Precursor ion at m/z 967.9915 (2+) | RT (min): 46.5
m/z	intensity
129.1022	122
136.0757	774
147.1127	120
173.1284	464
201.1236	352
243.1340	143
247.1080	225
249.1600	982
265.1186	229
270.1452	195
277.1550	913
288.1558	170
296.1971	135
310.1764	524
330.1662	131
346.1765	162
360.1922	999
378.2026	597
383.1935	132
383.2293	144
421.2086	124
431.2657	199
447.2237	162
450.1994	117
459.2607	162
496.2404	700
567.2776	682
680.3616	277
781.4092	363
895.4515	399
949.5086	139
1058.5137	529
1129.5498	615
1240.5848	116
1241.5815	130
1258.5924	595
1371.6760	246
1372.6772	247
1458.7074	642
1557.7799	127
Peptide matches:
1. LYTVSLEAYNTLAGEYK	high
Modified residues: none | Molecular formula: C89H135N19O29 | Precursor mass error: +0.6 ppm | Bonds covered: 14 of 16
Fragment ions: 360.1922 is b3-H2O, 249.1600 is a2, 277.1550 is b2, 136.0757 is Y immonium, 496.2404 is y4, 567.2776 is y5, 1458.7074 is y13, 1129.5498 is y10, 378.2026 is b3, 1258.5924 is y11, 1058.5137 is y9, 310.1764 is y2, 173.1284 is int. TV-CO, 895.4515 is y8, 781.4092 is y7, 201.1236 is int. TV, 680.3616 is y6, 1372.6772 is y12 13C, 1371.6760 is y12, 265.1186 is int. YT, 247.1080 is int. YT-H2O, 270.1452 is int. TVS-H2O, 288.1558 is int. TVS, 459.2607 is b4-H2O, 243.1340 is int. LE, 330.1662 is int. SLE, 1241.5815 is y11-H2O 13C, 1557.7799 is y14, 421.2086 is y3-H2O, 129.1022 is y1-H2O, 147.1127 is y1, 450.1994 is int. AYNT, 1240.5848 is y11-H2O

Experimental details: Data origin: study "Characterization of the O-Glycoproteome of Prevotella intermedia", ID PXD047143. Species sampled: Prevotella intermedia ATCC 25611 = DSM 20706. Experimental condition: strain: ATCC 25611. The peptides result from digestion with trypsin. Data acquired on Orbitrap Fusion Lumos.